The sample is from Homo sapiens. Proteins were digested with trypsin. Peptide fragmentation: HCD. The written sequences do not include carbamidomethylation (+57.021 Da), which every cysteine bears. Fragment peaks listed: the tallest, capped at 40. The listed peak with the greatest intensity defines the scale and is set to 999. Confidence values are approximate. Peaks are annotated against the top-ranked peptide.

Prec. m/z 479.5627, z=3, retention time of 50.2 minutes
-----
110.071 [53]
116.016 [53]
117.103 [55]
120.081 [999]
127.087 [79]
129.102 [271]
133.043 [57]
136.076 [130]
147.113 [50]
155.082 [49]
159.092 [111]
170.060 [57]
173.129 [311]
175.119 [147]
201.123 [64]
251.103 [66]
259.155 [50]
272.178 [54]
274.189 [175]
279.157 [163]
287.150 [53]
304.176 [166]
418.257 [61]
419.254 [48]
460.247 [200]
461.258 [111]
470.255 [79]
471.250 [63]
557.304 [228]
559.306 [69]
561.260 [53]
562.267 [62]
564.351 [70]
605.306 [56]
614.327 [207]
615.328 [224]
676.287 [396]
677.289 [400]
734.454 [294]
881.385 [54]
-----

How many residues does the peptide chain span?
Peptide length = 12 residues.

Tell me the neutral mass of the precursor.
1435.666 Da, where the mass equals 3 times (m/z − 1.00728).

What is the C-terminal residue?
R = arginine.

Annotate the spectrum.
120.081 imm(F); 127.087 int. GP-CO; 133.043 imm(C(cam)); 155.082 int. GP; 175.119 y1; 274.189 y2; 279.157 y5(2+); 287.150 b2-NH3; 304.176 b2; 460.247 y4; 557.304 y5; 561.260 b4; 614.327 y6; 676.287 b5

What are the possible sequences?
RFPCDFGPGEVR - 0.99

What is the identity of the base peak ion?
The ion observed at m/z 120.081 is imm(F). It represents the immonium ion of phenylalanine.

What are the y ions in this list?
y1, y2, y4, y5 and y6.

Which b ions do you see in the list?
b2, b4 and b5.

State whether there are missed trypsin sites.
Yes; the enzyme missed 1, after R1.